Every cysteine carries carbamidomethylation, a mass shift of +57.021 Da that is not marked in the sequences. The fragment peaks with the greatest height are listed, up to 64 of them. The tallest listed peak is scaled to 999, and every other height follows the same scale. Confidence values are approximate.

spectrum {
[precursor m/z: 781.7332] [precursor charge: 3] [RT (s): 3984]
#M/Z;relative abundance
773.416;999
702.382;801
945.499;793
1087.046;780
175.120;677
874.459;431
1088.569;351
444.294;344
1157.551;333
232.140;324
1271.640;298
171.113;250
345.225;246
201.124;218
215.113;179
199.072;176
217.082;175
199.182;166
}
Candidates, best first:
1. GLSDEELRQELQATAEEVLGR (confidence 99%)
Elemental formula: C97H163N29O38 | Theoretical neutral mass: 2342.1714 Da | Bonds covered: 10 of 20 | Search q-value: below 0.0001 | Observed mass: 2342.178 Da
Ion assignments:
  171.113 b2
  175.120 y1
  201.124 LS internal
  215.113 y2-NH3
  232.140 y2
  345.225 y3
  444.294 y4
  702.382 y6
  773.416 y7
  874.459 y8
  945.499 y9
  1087.046 y19^2+
  1157.551 b10

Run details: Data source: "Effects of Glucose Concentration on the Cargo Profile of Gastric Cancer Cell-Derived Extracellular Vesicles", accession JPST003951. Species sampled: Mus musculus. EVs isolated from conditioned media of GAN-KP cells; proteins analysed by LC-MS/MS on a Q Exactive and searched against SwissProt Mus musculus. Recorded for this sample: strain: GAN-KP gastric cancer cells; material: extracellular vesicles from conditioned medium. The protein sample was treated with trypsin for digestion. Instrument: Q Exactive.